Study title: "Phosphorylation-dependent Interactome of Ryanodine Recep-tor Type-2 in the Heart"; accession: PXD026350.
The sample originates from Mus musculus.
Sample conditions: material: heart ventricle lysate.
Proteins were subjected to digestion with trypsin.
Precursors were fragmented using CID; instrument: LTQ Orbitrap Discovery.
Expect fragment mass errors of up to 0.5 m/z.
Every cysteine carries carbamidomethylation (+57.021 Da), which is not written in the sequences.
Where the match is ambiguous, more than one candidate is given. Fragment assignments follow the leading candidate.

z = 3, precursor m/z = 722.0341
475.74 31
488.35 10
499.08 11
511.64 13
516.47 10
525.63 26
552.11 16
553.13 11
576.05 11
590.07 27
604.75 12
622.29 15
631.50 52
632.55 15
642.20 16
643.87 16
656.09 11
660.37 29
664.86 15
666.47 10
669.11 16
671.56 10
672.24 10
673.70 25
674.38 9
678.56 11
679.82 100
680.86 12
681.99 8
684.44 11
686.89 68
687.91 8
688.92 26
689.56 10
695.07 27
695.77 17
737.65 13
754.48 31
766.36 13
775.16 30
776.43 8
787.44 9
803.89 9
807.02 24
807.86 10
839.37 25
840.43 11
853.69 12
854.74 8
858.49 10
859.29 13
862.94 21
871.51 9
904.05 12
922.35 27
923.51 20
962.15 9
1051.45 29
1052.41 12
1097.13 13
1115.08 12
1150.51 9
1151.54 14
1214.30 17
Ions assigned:
552.11 y4+
839.37 y7+ +DGD
1214.30 y10+ +VEM[Oxidation]
754.48 b6+
475.74 b8++ +PV
525.63 b9++ +V
590.07 b10++ +E
807.02 b14++
871.51 b15++ +E
840.43 y7+ iso1
Possible peptides:
#1 RIKVEKPVVEM[Oxidation]DGDEM[Oxidation]TR, 0.90
Modifications: oxidation on M11 and oxidation on M16
Molecular formula: C89H154N26O32S2
Monoisotopic mass: 2163.0664 Da
Bonds covered: 7 of 17
Observed mass: 2163.080 Da
Stretches of unproven order: R1-K6, P7-V8, D12-D14, M16-R18